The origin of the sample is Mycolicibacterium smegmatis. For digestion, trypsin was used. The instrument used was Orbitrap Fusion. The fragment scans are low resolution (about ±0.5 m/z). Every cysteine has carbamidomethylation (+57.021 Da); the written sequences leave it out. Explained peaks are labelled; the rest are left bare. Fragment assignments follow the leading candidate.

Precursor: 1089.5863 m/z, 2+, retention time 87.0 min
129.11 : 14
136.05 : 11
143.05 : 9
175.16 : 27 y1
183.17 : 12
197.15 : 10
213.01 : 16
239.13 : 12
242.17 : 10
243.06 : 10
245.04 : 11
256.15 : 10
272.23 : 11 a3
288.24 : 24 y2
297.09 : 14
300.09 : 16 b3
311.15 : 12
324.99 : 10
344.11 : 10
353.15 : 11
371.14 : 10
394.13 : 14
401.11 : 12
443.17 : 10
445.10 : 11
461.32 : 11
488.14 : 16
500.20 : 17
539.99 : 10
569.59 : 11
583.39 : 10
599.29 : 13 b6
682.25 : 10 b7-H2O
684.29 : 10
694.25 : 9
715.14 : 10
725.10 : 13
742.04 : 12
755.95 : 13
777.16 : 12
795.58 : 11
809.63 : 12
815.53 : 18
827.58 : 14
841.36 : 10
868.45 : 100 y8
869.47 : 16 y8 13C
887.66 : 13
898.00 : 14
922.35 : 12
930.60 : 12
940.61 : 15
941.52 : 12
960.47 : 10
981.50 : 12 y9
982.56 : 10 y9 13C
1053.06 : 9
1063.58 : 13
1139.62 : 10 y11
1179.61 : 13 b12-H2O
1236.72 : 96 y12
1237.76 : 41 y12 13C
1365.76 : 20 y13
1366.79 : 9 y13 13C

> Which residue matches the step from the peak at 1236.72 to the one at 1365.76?
For a gap of 129.04, the match is glutamate (E), with residue mass 129.04.

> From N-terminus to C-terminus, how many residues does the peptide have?
Its length is 21 residues.

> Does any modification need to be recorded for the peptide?
No, nothing to report.

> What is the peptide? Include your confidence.
VEAGLETLEPSALPPGEVTIR
Confidence in the match: high

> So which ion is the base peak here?
m/z 868.45 corresponds to y8, i.e. the last 8 residues (PPGEVTIR), charge 1+.

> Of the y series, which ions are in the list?
y1, y2, y8, y9, y11, y12 and y13.

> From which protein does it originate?
Alcohol dehydrogenase (MSMEG_2079, A0QU52), residues 16 to 36.